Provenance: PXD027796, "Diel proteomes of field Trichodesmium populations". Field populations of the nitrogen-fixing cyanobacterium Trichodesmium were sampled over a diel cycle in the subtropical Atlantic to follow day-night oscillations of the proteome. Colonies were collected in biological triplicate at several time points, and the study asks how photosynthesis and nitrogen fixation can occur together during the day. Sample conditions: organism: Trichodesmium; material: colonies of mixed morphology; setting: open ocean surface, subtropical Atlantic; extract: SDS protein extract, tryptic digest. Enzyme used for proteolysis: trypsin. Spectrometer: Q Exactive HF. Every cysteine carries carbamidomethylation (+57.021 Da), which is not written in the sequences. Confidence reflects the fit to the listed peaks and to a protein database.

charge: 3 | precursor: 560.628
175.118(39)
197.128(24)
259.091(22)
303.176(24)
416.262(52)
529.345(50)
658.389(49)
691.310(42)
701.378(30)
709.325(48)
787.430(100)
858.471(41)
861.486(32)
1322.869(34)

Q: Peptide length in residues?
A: A total of 14 residues.

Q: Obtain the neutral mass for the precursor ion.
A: Evaluating 3 × (m/z − 1.00728) gives 1678.862 Da.

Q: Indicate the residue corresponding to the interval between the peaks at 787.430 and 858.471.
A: Subtraction gives 71.041, which matches the residue mass of alanine (A) (71.037).

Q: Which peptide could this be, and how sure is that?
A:
1. EIQHSNLAEELLQR (firm)

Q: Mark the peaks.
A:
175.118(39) y1
197.128(24) ?
259.091(22) internal EE
303.176(24) y2
416.262(52) y3
529.345(50) y4
658.389(49) y5
691.310(42) b6-H2O
701.378(30) ?
709.325(48) b6
787.430(100) y6
858.471(41) y7
861.486(32) ?
1322.869(34) ?

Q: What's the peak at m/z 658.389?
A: The ion y5 gives the peak at m/z 658.389; it corresponds to the last 5 residues (ELLQR), charge 1+.

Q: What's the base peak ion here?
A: m/z 787.430: y6, the last 6 residues (EELLQR), charge 1+.

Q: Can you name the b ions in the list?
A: b6.